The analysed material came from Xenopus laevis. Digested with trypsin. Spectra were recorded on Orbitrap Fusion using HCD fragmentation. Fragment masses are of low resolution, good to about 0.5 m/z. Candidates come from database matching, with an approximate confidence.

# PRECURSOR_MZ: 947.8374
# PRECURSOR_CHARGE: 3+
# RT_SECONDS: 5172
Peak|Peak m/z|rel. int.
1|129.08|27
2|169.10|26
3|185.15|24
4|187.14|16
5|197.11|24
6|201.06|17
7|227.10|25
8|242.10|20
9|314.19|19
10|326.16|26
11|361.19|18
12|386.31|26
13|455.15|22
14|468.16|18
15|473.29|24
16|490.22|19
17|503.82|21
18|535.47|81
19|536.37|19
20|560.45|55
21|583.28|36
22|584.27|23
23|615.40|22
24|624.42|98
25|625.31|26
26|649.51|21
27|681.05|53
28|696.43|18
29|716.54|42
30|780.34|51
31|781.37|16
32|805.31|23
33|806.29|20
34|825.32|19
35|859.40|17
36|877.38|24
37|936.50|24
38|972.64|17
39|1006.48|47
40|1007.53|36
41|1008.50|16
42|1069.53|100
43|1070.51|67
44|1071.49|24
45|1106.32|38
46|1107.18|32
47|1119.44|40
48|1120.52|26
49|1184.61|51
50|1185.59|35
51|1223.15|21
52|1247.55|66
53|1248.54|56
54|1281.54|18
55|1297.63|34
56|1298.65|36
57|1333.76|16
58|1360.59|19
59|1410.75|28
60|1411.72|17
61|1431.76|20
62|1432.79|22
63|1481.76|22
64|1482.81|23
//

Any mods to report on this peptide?
No, nothing to report.

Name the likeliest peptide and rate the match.
AFREEFPELQIAILDPEELKSPAAK, probability 99%

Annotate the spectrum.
{"y_4": 386.31, "y_5": 473.29, "y_9": 972.64, "y_10": 1069.53, "y_10^2": 535.47, "y_11": 1184.61, "y_12": 1297.63, "y_12^2": 649.51, "y_13": 1410.75, "y_14": 1481.76, "b_6": 780.34, "b_7": 877.38, "b_8": 1006.48, "b_8^2": 503.82, "b_9": 1119.44, "b_9^2": 560.45, "b_10": 1247.55, "b_10^2": 624.42, "b_11": 1360.59, "b_11^2": 681.05, "b_12": 1431.76, "b_12^2": 716.54, "y_1-18": 129.08, "y_5-18": 455.15, "y_6-18": 583.28, "y_7-18": 696.43, "b_7-18": 859.40, "b_2-18 or y_2-17": 201.06, "b_6 M+1": 781.37, "b_8 M+1": 1007.53, "y_10 M+1": 1070.51, "b_9 M+1": 1120.52, "y_11 M+1": 1185.59, "b_10 M+1": 1248.54, "y_13 M+1": 1411.72, "b_12 M+1": 1432.79, "y_14 M+1": 1482.81}

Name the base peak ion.
Peak m/z 1069.53 -> y_10: the last 10 residues (PEELKSPAAK), charge 1+.